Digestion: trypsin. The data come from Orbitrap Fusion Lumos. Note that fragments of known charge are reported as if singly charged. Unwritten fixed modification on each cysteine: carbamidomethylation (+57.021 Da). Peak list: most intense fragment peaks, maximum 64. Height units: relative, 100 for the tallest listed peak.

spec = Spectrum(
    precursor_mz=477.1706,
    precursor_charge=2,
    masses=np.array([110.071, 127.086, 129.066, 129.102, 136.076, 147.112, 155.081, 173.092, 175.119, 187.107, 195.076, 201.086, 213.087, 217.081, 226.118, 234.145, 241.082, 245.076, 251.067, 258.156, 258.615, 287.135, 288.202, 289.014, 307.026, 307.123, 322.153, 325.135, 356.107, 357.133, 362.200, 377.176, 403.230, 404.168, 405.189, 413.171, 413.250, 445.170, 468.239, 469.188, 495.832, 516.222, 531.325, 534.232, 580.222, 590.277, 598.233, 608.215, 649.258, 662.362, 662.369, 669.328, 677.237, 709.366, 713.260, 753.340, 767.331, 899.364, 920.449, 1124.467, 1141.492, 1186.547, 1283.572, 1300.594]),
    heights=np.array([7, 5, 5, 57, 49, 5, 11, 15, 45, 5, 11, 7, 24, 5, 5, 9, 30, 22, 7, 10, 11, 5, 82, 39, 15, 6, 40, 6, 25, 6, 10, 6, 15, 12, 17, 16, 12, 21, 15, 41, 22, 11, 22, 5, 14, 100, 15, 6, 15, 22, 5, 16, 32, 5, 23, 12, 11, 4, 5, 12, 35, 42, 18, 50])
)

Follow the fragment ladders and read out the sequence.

Converting the precursor at m/z 477.1706 (2+) to neutral mass gives 952.327 Da.

y series, C-terminal end first, starting from the mass of water plus a proton (19.018):
y1 175.119: +156.101 = R
y2 322.153: +147.034 = M(+15.99)
y3 469.188: +147.035 = M(+15.99)
y4 598.233: +129.045 = E
y5 713.260: +115.027 = D
Step from the final y ion to the whole peptide (MH+): 240.07 = unidentified residues

b series (read from the N-terminus; start 1.007, a proton):
b ion 241.082: +240.075 = unidentified residues
b ion 356.107: +115.025 = D

These singly charged ions give only part of the sequence: {240.075}DEM(ox)M(ox)R.

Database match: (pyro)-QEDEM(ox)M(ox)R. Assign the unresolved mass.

- (pyro)-QE: calculated 240.075, observed 240.075
The peptide's calculated mass is 952.327 Da.

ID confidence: confident
Peak labels:
175.119 → y1
469.188 → y3
322.153 → y2
241.082 → b2
356.107 → b3
213.087 → a2
713.260 → y5
445.170 → p-CH4SO²⁺
405.189 → y3-CH4SO
649.258 → y5-CH4SO
598.233 → y4
580.222 → y4-H2O
258.156 → y2-CH4SO
325.135 → y5-CH4SO²⁺
357.133 → y5²⁺
534.232 → y4-CH4SO